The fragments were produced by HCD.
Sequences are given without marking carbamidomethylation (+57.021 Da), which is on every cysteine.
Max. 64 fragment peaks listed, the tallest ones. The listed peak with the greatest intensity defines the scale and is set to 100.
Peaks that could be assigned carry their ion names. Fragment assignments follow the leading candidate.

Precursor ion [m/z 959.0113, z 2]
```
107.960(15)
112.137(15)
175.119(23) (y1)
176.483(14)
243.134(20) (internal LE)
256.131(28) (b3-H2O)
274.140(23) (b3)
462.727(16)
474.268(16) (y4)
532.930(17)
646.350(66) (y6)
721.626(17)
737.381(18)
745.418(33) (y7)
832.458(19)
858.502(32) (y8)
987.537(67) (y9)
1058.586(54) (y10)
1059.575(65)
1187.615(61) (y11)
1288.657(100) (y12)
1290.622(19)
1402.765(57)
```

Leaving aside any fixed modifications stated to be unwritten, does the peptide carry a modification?
No, none to report.

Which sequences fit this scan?
SSVLELTEAELVTAEAVR (confidence 0.99)

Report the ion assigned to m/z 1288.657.
Assignment for m/z 1288.657: y12, i.e. the last 12 residues (TEAELVTAEAVR), charge 1+.

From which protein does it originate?
Cytosolic 10-formyltetrahydrofolate dehydrogenase (ALDH1L1, O75891), residues 311 to 328.

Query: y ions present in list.
y1, y4, y6, y7, y8, y9, y10, y11 and y12.

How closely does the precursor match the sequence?
m/z calculated: 959.0124. Resulting error: -1.1 ppm.